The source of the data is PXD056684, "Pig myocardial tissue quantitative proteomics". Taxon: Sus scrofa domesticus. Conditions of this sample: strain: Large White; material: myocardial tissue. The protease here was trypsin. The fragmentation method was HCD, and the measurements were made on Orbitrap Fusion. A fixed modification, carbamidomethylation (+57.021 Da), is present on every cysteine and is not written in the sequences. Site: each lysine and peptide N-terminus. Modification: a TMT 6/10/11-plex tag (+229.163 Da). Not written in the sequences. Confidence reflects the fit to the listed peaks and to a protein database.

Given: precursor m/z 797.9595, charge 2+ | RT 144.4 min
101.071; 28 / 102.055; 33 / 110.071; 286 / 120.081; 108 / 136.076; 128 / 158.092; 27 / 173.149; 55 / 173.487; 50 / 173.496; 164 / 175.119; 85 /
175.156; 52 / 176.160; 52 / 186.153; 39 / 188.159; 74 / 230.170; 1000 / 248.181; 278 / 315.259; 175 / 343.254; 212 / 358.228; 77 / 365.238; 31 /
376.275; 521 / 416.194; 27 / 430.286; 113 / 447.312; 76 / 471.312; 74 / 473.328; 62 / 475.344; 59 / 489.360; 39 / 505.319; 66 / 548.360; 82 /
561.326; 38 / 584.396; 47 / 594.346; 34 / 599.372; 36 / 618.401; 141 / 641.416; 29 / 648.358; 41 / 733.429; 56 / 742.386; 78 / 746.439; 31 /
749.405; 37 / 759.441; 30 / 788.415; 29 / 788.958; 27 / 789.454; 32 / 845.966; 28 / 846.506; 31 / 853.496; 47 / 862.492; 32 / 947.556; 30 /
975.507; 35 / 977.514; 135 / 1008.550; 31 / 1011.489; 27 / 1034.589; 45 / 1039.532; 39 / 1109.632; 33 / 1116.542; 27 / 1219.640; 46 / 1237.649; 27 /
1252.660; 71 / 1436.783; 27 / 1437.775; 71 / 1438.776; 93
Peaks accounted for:
| m/z | ion |
|---|---|
| 376.275 | y1 +K |
| 505.319 | y2 +E |
| 618.401 | y3 +L |
| 733.429 | y4 +D |
| 846.506 | y5 +L |
| 947.556 | y6 +T |
| 1034.589 | y7 +S |
| 1252.660 | y9 +SM |
| 343.254 | b1 +I |
| 430.286 | b2 +S |
| 561.326 | b3 +M |
| 648.358 | b4 +S |
| 749.405 | b5 +T |
| 862.492 | b6 +L |
| 977.514 | b7 +D |
| 1219.640 | b9 +LE |
| 315.259 | a1 |
| 788.958 | parent-H2O²⁺ |
| 789.454 | parent-NH3²⁺ |
| 102.055 | E immonium |
| 230.170 | whole tag |
Candidates:
- ISMSTLDLEK: 0.99
Modifications: only the fixed ones
Calculated mass: 1593.9053 Da
Precursor error: -0.6 ppm
Share of listed intensity explained: 51%
Cleavages seen: 9 of 9
Measured neutral mass: 1593.904 Da
Stretches of unproven order: none